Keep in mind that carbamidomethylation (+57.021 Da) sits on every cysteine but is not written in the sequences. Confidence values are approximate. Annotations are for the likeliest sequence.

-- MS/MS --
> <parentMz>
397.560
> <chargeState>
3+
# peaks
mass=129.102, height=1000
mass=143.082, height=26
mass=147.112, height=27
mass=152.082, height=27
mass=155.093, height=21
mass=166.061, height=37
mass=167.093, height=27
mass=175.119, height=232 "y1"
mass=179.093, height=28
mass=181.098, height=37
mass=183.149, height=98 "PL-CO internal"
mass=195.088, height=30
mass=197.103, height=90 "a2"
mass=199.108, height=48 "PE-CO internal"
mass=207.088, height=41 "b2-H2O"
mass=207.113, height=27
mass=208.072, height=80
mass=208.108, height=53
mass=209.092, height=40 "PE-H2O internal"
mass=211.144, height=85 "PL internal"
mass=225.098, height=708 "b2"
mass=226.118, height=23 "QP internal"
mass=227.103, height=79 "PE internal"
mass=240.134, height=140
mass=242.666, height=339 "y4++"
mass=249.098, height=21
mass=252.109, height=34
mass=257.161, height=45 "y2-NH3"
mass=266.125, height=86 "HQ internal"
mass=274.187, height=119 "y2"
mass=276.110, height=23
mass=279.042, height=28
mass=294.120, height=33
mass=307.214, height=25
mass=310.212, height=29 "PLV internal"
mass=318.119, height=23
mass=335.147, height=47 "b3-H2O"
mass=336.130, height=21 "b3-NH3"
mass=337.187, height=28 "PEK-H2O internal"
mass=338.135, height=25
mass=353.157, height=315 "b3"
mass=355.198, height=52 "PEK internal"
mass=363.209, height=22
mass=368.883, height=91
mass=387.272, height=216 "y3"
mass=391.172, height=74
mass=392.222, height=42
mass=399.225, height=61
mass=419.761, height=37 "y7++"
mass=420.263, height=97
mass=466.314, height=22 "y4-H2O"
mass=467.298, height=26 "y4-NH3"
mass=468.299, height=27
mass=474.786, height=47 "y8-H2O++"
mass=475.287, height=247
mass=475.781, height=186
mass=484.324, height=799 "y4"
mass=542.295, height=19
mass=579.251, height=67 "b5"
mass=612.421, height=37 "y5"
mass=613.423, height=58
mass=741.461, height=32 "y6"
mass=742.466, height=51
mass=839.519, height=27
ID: SHQPEKPLVR - 99%
Explained intensity: 58%
Bonds covered: 8 of 9
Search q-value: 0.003
Protein: Double-strand break repair protein MRE11 (MRE11, P49959)
Residues: 355-364
Measured neutral mass: 1189.658 Da
Termini: one end was not made by the enzyme
Order not fixed by the main ion series: S1-H2

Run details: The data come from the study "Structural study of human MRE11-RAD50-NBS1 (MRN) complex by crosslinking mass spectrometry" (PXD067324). Organism: Homo sapiens. Sample details: material: purified recombinant MRN complex with ATM and DNA; strain: Expi293F (expression host); treatment: BS3 crosslinking with 80 bp dsDNA, ATP and ATM; extract: in-gel trypsin digest. Digestion was done with trypsin. Instrument for these spectra: Orbitrap Exploris 480. Fragment peaks have been charge-reduced to 1+ wherever their charge could be determined.